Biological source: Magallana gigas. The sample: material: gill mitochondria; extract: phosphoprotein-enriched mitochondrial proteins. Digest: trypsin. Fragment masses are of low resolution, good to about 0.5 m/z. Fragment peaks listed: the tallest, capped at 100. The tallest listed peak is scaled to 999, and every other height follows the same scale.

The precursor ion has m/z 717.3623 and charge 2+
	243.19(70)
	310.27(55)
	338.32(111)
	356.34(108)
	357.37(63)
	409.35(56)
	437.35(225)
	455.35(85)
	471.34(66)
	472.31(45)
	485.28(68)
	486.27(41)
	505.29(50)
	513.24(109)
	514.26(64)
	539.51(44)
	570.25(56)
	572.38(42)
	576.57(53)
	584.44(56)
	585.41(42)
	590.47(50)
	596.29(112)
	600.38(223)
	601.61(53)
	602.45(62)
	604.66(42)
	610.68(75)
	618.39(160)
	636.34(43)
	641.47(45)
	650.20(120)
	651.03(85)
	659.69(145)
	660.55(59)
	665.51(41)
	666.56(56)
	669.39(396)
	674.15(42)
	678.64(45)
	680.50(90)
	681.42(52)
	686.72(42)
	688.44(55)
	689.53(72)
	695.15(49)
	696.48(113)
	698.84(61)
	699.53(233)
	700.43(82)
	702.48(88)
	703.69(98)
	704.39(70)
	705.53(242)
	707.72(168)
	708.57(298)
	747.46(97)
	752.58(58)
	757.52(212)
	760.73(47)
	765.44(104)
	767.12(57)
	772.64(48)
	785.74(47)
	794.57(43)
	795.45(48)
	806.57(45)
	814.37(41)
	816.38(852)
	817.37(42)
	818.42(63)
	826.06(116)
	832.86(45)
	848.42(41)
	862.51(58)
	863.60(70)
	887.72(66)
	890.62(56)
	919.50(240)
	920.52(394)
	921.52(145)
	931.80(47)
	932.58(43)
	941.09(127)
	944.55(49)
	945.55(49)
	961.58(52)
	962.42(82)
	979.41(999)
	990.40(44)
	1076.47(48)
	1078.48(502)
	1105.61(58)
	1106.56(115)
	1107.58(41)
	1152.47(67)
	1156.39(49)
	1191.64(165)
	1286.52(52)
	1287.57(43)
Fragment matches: 572.38 is y4+, 669.39 is y5+, 816.38 is y6+, 979.41 is y7+, 1078.48 is y8+, 1191.64 is y9+, 596.29 is y9++, 243.19 is b2+, 356.34 is b3+, 455.35 is b4+, 618.39 is b5+, 765.44 is b6+, 862.51 is b7+, 962.42 is y7-NH3+, 338.32 is b3-H2O+, 437.35 is b4-H2O+, 600.38 is b5-H2O+, 747.46 is b6-H2O+, 708.57 is p-H2O++, 817.37 is y6+ isotope
Top hit: ELIVYFPMYMK
Est. probability: 99%
Calculated mass: 1432.7135 Da
Precursor mass error: -2.4 ppm
Explained intensity: 44%
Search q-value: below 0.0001
Measured neutral mass: 1432.710 Da